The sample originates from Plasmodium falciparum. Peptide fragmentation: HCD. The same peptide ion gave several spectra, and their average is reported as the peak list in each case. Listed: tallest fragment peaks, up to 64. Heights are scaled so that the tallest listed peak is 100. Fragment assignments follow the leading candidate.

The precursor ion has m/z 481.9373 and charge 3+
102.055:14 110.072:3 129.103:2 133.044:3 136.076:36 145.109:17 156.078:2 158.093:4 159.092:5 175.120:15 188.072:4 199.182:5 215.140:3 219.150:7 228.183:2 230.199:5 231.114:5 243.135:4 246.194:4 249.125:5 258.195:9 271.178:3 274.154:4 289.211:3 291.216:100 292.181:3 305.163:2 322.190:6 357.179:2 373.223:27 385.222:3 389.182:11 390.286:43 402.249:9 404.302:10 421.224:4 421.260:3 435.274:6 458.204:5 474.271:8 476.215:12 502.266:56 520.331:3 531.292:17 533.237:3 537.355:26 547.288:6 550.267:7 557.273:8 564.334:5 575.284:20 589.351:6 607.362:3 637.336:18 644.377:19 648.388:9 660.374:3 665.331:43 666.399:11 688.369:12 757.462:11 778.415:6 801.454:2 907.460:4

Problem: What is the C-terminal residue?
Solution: K (lysine).

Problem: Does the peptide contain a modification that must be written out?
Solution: Yes: an iTRAQ 4-plex tag on the N-terminus and an iTRAQ 4-plex tag on K9.

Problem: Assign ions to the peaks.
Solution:
| m/z | ion |
|---|---|
| 291.216 | y_1 +K[+144.1021] |
| 390.286 | y_2 +V |
| 537.355 | y_3 +F |
| 666.399 | y_4 +E |
| 258.195 | b_1 +[+144.1021]-I |
| 373.223 | b_2 +D |
| 502.266 | b_3 +E |
| 665.331 | b_4 +Y |
| 778.415 | b_5 +I |
| 907.460 | b_6 +E |
| 520.331 | y_3-NH3 |
| 648.388 | y_4-H2O |
| 230.199 | a_1 |
| 474.271 | a_3 |
| 637.336 | a_4 |
| 215.140 | int IE-CO |
| 243.135 | int IE |
| 102.055 | E immonium |
| 136.076 | Y immonium |
| 145.109 | intact tag |

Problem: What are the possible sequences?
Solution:
1. [+144.1021]-IDEYIEFVK[+144.1021] (almost certain, 99%)

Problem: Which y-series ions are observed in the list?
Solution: y1, y2, y3 and y4.

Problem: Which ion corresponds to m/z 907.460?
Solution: Peak m/z 907.460 -> b_6: the first 6 residues (IDEYIE), charge 1+.